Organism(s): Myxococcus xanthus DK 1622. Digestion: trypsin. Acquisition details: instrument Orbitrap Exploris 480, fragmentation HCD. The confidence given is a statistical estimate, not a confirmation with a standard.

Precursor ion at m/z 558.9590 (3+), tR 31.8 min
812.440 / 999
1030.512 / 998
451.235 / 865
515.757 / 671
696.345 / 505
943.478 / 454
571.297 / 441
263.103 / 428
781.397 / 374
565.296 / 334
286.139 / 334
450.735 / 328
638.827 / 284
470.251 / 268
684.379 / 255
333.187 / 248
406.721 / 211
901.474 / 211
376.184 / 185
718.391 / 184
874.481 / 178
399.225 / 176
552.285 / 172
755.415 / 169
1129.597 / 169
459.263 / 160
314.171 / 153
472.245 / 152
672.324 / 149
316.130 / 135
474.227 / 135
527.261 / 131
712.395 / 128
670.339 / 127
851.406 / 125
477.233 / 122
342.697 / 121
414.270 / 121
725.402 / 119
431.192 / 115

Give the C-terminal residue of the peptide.
R = arginine.

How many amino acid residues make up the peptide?
Its length is 16 residues.

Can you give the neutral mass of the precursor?
Neutral mass: 1673.855 Da; formula: (m/z − 1.00728) × 3.

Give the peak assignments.
333.187 -> y3 +SAR, 470.251 -> y4 +H, 571.297 -> y5 +T, 684.379 -> y6 +L, 342.697 -> y6++, 755.415 -> y7 +A, 812.440 -> y8 +G, 406.721 -> y8++, 943.478 -> y9 +M, 472.245 -> y9++, 1030.512 -> y10 +S, 515.757 -> y10++, 1129.597 -> y11 +V, 565.296 -> y11++, 638.827 -> y12++ +F, 696.345 -> y13++ +D, 781.397 -> y15++ +GI, 399.225 -> b4, 263.103 -> int(DF), 286.139 -> int(GID)

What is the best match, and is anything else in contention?
LGIDFVSMGALTHSAR 99%